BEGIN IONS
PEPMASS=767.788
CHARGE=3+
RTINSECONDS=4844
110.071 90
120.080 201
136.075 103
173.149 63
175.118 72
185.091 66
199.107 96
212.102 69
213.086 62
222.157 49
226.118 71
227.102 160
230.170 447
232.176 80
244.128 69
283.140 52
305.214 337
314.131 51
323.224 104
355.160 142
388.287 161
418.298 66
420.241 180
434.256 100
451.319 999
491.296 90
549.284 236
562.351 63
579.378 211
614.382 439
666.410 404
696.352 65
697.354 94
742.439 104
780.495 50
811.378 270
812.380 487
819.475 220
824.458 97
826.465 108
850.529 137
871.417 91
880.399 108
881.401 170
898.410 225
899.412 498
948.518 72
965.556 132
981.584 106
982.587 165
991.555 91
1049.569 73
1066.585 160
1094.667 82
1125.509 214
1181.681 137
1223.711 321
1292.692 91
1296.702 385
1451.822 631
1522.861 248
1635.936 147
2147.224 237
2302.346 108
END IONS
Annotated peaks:
m/z 451.319: y1
m/z 579.378: y2
m/z 666.410: y3
m/z 850.529: y5
m/z 965.556: y6
m/z 434.256: b1
m/z 981.584: b3
m/z 491.296: b3++
m/z 1094.667: b4
m/z 1223.711: b5
m/z 1451.822: b7
m/z 1522.861: b8
m/z 1635.936: b9
m/z 562.351: y2-NH3
m/z 305.214: intact tag
Rank 1: [TMTpro]-EK[TMTpro]DIEIDALSQK[TMTpro], very strong
Intensity explained: 35% | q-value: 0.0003 | From protein: Thyroid hormone receptor interactor 11 (Trip11, B2RY51) | Protein's organism: Mus musculus

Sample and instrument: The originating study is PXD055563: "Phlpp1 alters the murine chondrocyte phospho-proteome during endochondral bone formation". The analysed material came from Mus musculus. Conditions of this sample: material: chondrocytes; extract: total protein (unenriched); fraction: 01. Protease for the digest: trypsin. Instrument of acquisition: Orbitrap Fusion Lumos.